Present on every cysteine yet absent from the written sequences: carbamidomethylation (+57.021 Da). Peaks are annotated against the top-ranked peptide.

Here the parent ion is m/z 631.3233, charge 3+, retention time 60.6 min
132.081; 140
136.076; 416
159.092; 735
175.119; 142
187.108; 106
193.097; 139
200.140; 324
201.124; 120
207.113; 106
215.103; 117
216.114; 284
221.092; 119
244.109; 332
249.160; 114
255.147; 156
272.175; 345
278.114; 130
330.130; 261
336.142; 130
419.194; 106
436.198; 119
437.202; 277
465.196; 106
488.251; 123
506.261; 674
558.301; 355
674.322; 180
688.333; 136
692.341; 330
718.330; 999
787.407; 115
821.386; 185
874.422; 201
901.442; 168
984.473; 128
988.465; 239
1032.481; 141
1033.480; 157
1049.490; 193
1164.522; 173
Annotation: 136.08 = imm. Y, 159.09 = imm. W, 175.12 = y1+, 193.10 = internal-YG-CO, 221.09 = internal-YG, 255.15 = y2-NH3+, 272.18 = y2+, 558.30 = y5+, 692.34 = b6+, 718.33 = y6+, 874.42 = y8+, 988.47 = y9+
Sequences that fit:
  WLTYGAIVNGVCGQTPR - 0.90
Modifications: only the fixed ones | Calculated monoisotopic mass: 1890.9411 Da | Error: +3.7 ppm | Share of listed intensity explained: 45% | Cleavages seen: 7 of 16 | Measured neutral mass: 1890.948 Da | Order not fixed by the main ion series: W1-A6, I7-V8, G10-V11, G13-T15

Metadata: The sample was digested using trypsin. The fragments were produced by HCD.